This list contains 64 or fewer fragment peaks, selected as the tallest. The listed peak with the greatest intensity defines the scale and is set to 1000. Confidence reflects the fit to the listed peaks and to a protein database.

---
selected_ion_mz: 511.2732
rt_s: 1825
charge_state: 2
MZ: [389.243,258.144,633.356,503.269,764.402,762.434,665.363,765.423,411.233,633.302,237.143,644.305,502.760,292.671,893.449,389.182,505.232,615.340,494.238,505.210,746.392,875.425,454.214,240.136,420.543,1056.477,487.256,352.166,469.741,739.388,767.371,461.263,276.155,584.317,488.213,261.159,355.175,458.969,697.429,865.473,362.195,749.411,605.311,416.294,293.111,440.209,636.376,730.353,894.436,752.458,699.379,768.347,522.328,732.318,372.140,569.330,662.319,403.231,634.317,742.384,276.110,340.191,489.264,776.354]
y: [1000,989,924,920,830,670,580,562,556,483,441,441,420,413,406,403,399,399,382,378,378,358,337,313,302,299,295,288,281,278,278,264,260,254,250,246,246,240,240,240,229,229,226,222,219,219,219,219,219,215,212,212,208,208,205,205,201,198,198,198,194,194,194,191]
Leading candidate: KEMPFIEK (99%)
Mods: none | Theoretical neutral mass: 1020.5314 Da | Mass error: +0.4 ppm | Intensity explained: 36% | Order not shown by the fragments: P4-F5
Identified fragments: 389.243 [y3], 258.144 [b2], 633.356 [y5], 764.402 [y6], 633.302 [b5], 502.760 [precursor-17^2], 893.449 [y7], 389.182 [b3], 615.340 [y5-18], 505.210 [int. EMPF], 746.392 [b6], 875.425 [b7], 240.136 [b2-18], 487.256 [int. PFIE], 276.155 [y2], 605.311 [a5]

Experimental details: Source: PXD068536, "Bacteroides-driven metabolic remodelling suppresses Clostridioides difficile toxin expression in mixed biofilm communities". The specimen is from Phocaeicola dorei CL02T00C15. Recorded for this sample: strain: CL02T00C15; medium: SAB+ broth. Proteins were proteolysed with trypsin. Instrument = timsTOF Pro.